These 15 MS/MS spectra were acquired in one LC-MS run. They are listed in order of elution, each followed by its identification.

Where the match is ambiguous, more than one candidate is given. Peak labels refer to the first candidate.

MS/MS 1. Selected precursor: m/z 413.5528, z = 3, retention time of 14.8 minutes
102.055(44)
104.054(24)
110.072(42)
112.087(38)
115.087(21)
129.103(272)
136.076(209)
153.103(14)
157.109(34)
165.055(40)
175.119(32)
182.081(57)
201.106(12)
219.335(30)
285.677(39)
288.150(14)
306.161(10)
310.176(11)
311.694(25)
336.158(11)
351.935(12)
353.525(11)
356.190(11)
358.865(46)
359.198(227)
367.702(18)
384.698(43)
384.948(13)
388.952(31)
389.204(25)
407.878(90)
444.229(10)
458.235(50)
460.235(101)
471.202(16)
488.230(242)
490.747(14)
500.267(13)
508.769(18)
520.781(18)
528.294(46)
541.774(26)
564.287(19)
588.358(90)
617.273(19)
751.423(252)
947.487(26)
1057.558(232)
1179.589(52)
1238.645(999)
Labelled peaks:
y1	182.081
y2	310.176
y4^2	311.694
y5	751.423
y8^2	541.774
b2	288.150
b4	488.230
b5	617.273
y5-NH3^2	367.702
b4-NH3	471.202
b8-NH3^2	520.781
a4	460.235
prec-NH3^3	407.878
prec	1238.645
immonium E	102.055
immonium M	104.054
immonium R-NH3	112.087
immonium Y	136.076
Suggested sequence: RMAEERRKY (confidence 99%)
Modified residues: none | Elemental formula: C51H87N19O15S | Monoisotopic mass: 1237.6350 Da | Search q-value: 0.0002 | Taxon: Homo sapiens

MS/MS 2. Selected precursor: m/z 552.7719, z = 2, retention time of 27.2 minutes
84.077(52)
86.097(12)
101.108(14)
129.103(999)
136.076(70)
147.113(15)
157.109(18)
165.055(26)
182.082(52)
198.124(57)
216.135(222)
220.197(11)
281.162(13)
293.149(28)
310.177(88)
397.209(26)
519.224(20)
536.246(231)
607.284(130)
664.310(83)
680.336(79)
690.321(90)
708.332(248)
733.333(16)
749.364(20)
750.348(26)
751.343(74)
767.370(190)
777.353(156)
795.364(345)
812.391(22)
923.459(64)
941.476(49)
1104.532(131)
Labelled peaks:
y1	182.082
y2	310.177
y3	397.209
b4	536.246
b5	607.284
b6	708.332
b7	795.364
b8	923.459
y2-NH3	293.149
b4-NH3	519.224
b6-H2O	690.321
b7-H2O	777.353
a6	680.336
a7	767.370
prec	1104.532
internal SK-H2O	198.124
internal SK	216.135
immonium K	101.108
immonium Y	136.076
Suggested sequence: RYTDATSKY (confidence 99%)
Modified residues: none | Elemental formula: C48H73N13O17 | Monoisotopic mass: 1103.5247 Da | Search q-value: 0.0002 | Taxon: Homo sapiens

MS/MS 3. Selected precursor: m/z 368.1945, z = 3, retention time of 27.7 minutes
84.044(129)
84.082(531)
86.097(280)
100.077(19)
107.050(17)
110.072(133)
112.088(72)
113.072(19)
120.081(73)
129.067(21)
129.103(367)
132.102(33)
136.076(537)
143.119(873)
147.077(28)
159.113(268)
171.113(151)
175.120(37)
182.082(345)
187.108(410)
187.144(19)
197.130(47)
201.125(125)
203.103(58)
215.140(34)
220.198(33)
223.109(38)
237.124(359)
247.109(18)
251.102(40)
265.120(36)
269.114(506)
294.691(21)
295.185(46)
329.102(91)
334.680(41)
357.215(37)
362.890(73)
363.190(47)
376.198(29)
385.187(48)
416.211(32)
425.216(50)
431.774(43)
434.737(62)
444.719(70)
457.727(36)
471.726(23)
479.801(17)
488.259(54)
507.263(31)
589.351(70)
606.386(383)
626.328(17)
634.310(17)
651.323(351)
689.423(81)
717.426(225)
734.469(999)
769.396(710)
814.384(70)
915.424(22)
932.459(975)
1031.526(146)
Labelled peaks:
y1	182.082
y3	425.216
y5^2	334.680
y6^2	416.211
y7	932.459
y8	1031.526
b2	171.113
y5-NH3	651.323
y6-NH3	814.384
y7-H2O^2	457.727
y8-H2O^2	507.263
a2	143.119
immonium R-NH3	112.088
immonium Y	136.076
Suggested sequence: AVTYSRSRY (confidence 99%)
Modified residues: none | Elemental formula: C48H75N15O15 | Monoisotopic mass: 1101.5567 Da | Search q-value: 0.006 | Taxon: Homo sapiens

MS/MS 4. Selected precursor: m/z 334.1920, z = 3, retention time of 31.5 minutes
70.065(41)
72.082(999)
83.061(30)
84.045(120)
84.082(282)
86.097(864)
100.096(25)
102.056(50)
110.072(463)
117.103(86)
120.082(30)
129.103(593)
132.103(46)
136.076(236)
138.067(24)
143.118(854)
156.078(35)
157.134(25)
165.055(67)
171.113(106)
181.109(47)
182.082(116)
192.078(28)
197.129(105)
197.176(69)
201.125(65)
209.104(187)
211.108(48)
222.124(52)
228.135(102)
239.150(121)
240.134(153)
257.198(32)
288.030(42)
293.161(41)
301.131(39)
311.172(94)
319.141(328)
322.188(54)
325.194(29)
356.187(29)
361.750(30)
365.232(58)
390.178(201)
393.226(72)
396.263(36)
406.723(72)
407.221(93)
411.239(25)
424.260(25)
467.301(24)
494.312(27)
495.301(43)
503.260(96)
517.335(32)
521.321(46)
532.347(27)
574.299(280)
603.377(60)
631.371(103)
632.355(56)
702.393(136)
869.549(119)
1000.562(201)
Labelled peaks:
y1	182.082
y2	319.141
y3	390.178
y4	503.260
y5	574.299
y6	702.393
b2	171.113
y2-H2O	301.131
y7-NH3^2	407.221
a2	143.118
prec	1000.562
internal AH-CO	181.109
internal AH	209.104
internal VQ	228.135
internal IAH	322.188
internal AIAH	393.226
immonium V	72.082
immonium Q-NH3	84.045
immonium K-NH3	84.082
immonium L/I	86.097
immonium H	110.072
immonium Y	136.076
Suggested sequence: AVQKAIAHY (confidence 99%)
Modified residues: none | Elemental formula: C46H73N13O12 | Monoisotopic mass: 999.5502 Da | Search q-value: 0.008

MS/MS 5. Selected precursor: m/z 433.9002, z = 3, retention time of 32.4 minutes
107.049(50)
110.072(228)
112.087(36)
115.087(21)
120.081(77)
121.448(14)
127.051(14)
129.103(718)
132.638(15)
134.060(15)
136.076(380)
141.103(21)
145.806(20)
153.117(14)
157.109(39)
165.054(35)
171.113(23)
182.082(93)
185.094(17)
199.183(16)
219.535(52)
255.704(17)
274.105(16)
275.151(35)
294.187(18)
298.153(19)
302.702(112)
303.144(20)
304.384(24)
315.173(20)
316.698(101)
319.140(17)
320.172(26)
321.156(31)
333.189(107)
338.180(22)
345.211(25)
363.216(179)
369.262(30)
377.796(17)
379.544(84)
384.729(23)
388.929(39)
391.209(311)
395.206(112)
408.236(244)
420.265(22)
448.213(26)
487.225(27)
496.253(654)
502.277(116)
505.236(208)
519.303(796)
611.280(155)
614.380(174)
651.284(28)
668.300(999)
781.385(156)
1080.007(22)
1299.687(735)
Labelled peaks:
y1	182.082
y2	338.180
y3	395.206
y4	496.253
y5	611.280
y6	668.300
y7	781.385
b2	320.172
b3	391.209
b4	519.303
b5^2	316.698
b6^2	345.211
y2-NH3	321.156
b2-NH3	303.144
b4-NH3	502.277
b5-H2O	614.380
a3	363.216
prec	1299.687
internal LG	171.113
internal GDT	274.105
immonium R-NH3	112.087
immonium Y	136.076
Suggested sequence: RYAKLGDTGRY (confidence 99%)
Modified residues: none | Elemental formula: C57H90N18O17 | Monoisotopic mass: 1298.6731 Da | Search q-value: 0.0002 | Taxon: Homo sapiens

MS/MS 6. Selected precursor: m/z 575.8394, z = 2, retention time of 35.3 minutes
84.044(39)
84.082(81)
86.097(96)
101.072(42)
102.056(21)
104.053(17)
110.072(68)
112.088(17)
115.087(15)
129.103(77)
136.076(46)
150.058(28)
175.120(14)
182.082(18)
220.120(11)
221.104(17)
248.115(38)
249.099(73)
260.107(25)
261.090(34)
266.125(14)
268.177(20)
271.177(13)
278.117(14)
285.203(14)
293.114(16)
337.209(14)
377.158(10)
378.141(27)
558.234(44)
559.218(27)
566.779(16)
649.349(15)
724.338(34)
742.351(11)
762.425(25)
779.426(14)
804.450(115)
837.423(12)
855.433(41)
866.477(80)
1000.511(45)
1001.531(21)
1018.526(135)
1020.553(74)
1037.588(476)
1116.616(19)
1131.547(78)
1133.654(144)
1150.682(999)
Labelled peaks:
y6	779.426
y7	866.477
b2	285.203
b5	649.349
b6	762.425
y2-NH3	271.177
b2-NH3	268.177
immonium K-NH3	84.082
immonium L/I	86.097
immonium R-NH3	112.088
immonium Y	136.076
Suggested sequence: KRSNYITRL (confidence 90%)
Modified residues: none | Elemental formula: C50H87N17O14 | Monoisotopic mass: 1149.6618 Da | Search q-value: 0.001 | Taxon: Homo sapiens

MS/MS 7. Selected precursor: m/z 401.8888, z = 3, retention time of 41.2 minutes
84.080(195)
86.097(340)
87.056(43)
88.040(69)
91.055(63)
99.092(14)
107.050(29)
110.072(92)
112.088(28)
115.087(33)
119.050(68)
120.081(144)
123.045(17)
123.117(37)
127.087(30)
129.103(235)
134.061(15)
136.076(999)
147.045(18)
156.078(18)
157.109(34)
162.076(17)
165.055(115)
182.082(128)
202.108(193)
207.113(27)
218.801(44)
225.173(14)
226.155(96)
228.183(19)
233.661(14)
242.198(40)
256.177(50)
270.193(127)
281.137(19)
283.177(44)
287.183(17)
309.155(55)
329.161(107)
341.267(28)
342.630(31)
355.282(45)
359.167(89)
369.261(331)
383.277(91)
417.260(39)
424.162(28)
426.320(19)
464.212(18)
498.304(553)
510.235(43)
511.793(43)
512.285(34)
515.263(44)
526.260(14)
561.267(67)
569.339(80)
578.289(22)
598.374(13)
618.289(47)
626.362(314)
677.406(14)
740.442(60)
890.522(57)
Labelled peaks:
y1	182.082
y5	578.289
b2	270.193
b3	383.277
b4	498.304
b5	569.339
b6	626.362
b10^2	511.793
y4-NH3	464.212
y5-NH3	561.267
y5-NH3^2	281.137
y6-NH3	618.289
b2-NH3^2	127.087
b9-H2O	890.522
a2	242.198
a3	355.282
internal PK	226.155
internal GPK	283.177
immonium K-NH3	84.080
immonium L/I	86.097
immonium N	87.056
immonium D	88.040
immonium R-NH3	112.088
immonium Y	136.076
Suggested sequence: RIIDAGPKGNY (confidence 99%)
Modified residues: none | Elemental formula: C53H86N16O16 | Monoisotopic mass: 1202.6408 Da | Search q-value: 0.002

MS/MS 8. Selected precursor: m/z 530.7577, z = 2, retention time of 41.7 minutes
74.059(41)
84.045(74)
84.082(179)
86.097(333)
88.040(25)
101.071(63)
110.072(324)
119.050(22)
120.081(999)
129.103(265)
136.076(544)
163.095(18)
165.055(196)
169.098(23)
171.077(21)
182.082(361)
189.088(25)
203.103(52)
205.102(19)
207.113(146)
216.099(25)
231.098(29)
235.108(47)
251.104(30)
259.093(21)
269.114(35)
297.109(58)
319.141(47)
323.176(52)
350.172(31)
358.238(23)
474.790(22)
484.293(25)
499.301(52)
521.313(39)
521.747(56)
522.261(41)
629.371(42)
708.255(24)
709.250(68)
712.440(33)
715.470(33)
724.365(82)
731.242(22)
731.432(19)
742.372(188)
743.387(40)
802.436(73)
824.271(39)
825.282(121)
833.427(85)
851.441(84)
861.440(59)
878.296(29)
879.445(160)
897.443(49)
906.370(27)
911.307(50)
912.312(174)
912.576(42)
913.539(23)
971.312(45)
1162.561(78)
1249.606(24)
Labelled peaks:
y1	182.082
y2	319.141
y6	802.436
b2	259.093
b6	742.372
b7	879.445
b6-H2O	724.365
a2	231.098
a7	851.441
prec-H2O^2	521.747
internal LRVD	484.293
immonium E-H2O	84.045
immonium L/I	86.097
immonium D	88.040
immonium H	110.072
immonium Y	136.076
Suggested sequence: EELRVDHY (confidence 90%)
Modified residues: none | Elemental formula: C46H69N13O16 | Monoisotopic mass: 1059.4985 Da | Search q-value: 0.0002 | Taxon: Homo sapiens

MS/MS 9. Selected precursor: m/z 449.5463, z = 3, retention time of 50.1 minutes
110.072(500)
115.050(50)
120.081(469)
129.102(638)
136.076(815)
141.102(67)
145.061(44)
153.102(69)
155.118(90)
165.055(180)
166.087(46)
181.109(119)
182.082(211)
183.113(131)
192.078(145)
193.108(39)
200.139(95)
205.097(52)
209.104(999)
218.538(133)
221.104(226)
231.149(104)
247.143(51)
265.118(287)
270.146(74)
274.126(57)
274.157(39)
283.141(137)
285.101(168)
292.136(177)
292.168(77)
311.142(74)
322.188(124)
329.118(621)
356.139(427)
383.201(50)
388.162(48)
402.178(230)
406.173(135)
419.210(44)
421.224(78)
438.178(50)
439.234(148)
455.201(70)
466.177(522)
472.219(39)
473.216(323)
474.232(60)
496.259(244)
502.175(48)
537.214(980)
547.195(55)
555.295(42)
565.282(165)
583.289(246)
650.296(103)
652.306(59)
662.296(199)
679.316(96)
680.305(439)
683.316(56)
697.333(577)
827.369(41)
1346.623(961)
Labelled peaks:
y1	182.082
y2	329.118
y3	466.177
y4	537.214
y5	650.296
b2	292.168
b3	439.234
b4	496.259
b5	583.289
b6	697.333
y2-CH4SO	265.118
y3-CH4SO	402.178
y4-CH4SO	473.216
b2-H2O	274.157
b3-H2O	421.224
b5-H2O	565.282
b5-H2O^2	283.141
b6-H2O	679.316
b6-NH3	680.305
a5	555.295
prec	1346.623
internal GS	145.061
internal AH-CO	181.109
internal FG	205.097
internal AH	209.104
internal HM(ox)	285.101
internal YF	311.142
internal IAH	322.188
internal AHM(ox)	356.139
internal FGSN	406.173
immonium H	110.072
immonium F	120.081
immonium Y	136.076
Suggested sequence: KYFGSNIAHM(ox)Y (confidence 99%)
Modified residues: oxidation on M10 | Elemental formula: C62H87N15O17S | Monoisotopic mass: 1345.6125 Da | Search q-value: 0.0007 | Taxon: Homo sapiens

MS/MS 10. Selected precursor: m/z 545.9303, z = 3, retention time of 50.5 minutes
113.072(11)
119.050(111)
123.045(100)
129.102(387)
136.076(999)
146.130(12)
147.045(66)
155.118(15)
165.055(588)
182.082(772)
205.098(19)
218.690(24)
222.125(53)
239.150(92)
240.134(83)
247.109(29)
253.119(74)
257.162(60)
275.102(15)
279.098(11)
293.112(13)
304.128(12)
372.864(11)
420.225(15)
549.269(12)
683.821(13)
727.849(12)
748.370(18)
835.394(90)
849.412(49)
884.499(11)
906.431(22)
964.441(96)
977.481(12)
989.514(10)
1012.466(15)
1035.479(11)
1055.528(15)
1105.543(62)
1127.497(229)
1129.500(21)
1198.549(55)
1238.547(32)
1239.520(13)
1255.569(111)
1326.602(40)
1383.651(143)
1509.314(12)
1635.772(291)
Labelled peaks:
y1	182.082
y2	253.119
b2	257.162
b3	420.225
b4	549.269
b11	1383.651
b12^2	727.849
y10-H2O	1198.549
b2-H2O	239.150
b2-NH3	240.134
b11-NH3^2	683.821
prec	1635.772
internal YE-H2O	275.102
internal YD	279.098
internal YE	293.112
immonium Y	136.076
Suggested sequence: KQYESARIEYDAY (confidence 99%)
Modified residues: none | Elemental formula: C73H106N18O25 | Monoisotopic mass: 1634.7577 Da | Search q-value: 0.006 | Taxon: Homo sapiens

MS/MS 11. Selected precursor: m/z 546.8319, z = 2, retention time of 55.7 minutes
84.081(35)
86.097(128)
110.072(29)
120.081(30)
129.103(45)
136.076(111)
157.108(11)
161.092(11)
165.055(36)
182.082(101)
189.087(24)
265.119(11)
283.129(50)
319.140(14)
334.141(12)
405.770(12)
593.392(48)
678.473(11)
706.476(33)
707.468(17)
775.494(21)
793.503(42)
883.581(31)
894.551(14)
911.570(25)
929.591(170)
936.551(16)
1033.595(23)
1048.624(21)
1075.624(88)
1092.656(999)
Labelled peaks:
y1	182.082
y2	283.129
y8	936.551
b7^2	405.770
b8	911.570
y2-H2O	265.119
b5-NH3	593.392
b6-NH3	706.476
b7-NH3	793.503
b8-NH3	894.551
a8	883.581
prec	1092.656
immonium L/I	86.097
immonium Y	136.076
Suggested sequence: RIRAILSTY (confidence 90%)
Modified residues: none | Elemental formula: C49H85N15O13 | Monoisotopic mass: 1091.6451 Da | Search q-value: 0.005 | Taxon: Homo sapiens

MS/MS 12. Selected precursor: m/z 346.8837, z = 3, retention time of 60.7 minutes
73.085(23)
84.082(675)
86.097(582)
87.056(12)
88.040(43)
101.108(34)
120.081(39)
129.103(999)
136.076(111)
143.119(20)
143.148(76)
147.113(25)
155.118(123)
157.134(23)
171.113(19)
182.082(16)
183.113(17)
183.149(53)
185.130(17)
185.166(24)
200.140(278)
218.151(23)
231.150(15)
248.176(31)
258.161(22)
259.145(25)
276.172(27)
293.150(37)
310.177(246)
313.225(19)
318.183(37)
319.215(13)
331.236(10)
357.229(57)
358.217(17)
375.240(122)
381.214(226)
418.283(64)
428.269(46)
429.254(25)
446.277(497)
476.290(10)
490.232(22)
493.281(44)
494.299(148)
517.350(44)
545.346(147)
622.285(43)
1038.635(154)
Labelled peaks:
y1	182.082
y2	310.177
y3	381.214
y4	494.299
b2	276.172
b3	375.240
b4	446.277
b5	545.346
y2-NH3	293.150
y4-H2O	476.290
b2-H2O	258.161
b2-NH3	259.145
b3-H2O	357.229
b3-NH3	358.217
b4-H2O	428.269
b4-NH3	429.254
a1	101.108
a2	248.176
a4	418.283
a5	517.350
prec	1038.635
internal VA-CO	143.119
internal LA-CO	157.134
internal VA	171.113
internal LA	185.130
internal AK	200.140
internal LAK	313.225
internal FVA	318.183
immonium K-NH3	84.082
immonium L/I	86.097
immonium F	120.081
immonium Y	136.076
Suggested sequence: KFVAVLAKY (confidence 99%)
Modified residues: none | Elemental formula: C52H83N11O11 | Monoisotopic mass: 1037.6274 Da | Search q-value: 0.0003 | Taxon: Homo sapiens

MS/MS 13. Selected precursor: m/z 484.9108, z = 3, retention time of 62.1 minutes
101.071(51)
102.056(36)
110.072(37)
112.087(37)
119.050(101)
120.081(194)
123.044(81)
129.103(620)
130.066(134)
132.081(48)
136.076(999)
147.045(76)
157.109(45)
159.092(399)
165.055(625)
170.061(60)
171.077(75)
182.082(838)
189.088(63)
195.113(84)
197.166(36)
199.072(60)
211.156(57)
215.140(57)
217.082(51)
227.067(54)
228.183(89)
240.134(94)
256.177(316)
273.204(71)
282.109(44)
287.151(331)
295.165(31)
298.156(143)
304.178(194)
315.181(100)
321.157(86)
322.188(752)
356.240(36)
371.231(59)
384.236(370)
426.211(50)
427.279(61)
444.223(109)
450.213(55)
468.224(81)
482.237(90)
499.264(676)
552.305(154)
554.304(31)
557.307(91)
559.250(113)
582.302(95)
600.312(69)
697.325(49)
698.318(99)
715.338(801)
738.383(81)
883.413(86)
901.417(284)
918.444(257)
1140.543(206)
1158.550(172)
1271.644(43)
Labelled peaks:
y1	182.082
y2	295.165
y4	552.305
y5	738.383
b2	256.177
b3	384.236
b4	499.264
b5	600.312
b6	715.338
b7	901.417
b9	1158.550
b10	1271.644
b2-NH3^2	120.081
b4-NH3	482.237
b5-H2O	582.302
b6-H2O	697.325
b6-NH3	698.318
b7-H2O	883.413
b9-H2O	1140.543
a2	228.183
a3	356.240
internal DT-CO	189.088
internal DT-H2O	199.072
internal DT	217.082
internal WK	315.181
internal KEL	371.231
internal WKE-H2O	426.211
internal WKE	444.223
internal WKEL	557.307
internal DWKE	559.250
immonium Q	101.071
immonium E	102.056
immonium R-NH3	112.087
immonium Y	136.076
immonium W	159.092
Suggested sequence: RVQDTDWKELY (confidence 99%)
Modified residues: none | Elemental formula: C65H97N17O21 | Monoisotopic mass: 1451.7045 Da | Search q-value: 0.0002 | Taxon: Homo sapiens

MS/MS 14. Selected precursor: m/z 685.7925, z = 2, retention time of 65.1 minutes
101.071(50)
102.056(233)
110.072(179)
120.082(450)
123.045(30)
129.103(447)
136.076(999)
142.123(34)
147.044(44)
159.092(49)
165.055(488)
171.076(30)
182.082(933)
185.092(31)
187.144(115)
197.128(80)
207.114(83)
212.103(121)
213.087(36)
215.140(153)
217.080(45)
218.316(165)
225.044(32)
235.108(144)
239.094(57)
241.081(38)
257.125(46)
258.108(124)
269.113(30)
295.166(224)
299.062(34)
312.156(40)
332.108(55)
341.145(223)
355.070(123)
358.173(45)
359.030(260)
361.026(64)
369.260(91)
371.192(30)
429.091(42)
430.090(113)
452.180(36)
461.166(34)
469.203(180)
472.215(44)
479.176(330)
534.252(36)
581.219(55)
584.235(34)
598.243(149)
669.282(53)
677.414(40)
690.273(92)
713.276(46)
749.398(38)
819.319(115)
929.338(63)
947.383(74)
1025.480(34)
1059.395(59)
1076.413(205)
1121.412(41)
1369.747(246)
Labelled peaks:
y1	182.082
y2	295.166
b2	235.108
b4	479.176
b6	690.273
b7	819.319
b8	947.383
b9	1076.413
y4-H2O	534.252
b4-H2O	461.166
b9-NH3	1059.395
a2	207.114
internal DP-CO	185.092
internal PN	212.103
internal DP	213.087
internal EQ	258.108
internal SED	332.108
internal PNE	341.145
internal QEL	371.192
internal PNEQ	469.203
immonium Q	101.071
immonium E	102.056
immonium F	120.082
immonium Y	136.076
Suggested sequence: FSEDPNEQELY (confidence 99%)
Modified residues: none | Elemental formula: C60H83N13O24 | Monoisotopic mass: 1369.5674 Da | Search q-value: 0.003 | Taxon: Homo sapiens

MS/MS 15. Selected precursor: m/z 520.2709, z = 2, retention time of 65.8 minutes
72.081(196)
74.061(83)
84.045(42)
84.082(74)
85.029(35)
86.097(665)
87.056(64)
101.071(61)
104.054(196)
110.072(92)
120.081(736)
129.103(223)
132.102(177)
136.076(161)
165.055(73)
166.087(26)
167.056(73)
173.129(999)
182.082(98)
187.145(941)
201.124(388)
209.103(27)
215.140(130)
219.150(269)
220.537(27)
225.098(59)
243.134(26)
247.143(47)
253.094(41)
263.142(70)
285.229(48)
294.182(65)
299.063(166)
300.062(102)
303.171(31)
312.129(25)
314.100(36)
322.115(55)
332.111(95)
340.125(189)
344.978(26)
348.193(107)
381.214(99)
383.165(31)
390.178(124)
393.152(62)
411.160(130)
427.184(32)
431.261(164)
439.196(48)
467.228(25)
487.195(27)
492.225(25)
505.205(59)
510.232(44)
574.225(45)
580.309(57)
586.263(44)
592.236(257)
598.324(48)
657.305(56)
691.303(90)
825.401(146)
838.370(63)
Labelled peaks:
y1	166.087
y2	294.182
y3	381.214
y7	825.401
b2	215.140
b4-H2O	427.184
a1	74.061
a2	187.145
internal DDT-H2O	314.100
internal DDT	332.111
immonium K-NH3	84.082
immonium L/I	86.097
immonium F	120.081
Suggested sequence: TIDDTISKF (confidence 99%)
Modified residues: none | Elemental formula: C46H74N10O17 | Monoisotopic mass: 1038.5233 Da | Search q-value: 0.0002 | Taxon: Homo sapiens

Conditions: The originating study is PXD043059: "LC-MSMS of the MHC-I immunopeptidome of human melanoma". Organism(s): Homo sapiens. Conditions of this sample: extract: MHC class I immunoprecipitated peptides. The workflow contained no protease digestion step. The experiment used orbitrap as its mass spectrometer.